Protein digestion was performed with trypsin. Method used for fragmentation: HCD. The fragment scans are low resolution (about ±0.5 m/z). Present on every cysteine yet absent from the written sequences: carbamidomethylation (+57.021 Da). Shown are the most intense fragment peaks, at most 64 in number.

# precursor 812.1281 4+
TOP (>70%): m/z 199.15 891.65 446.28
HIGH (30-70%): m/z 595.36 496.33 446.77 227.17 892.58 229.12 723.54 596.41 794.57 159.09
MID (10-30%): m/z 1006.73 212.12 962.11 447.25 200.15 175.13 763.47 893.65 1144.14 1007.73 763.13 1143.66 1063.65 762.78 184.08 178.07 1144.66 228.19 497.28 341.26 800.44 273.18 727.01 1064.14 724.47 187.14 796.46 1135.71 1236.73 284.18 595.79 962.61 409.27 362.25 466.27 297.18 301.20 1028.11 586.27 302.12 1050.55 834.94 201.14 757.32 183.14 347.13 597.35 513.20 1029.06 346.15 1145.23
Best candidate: unassigned
Precursor neutral mass: 3244.483 Da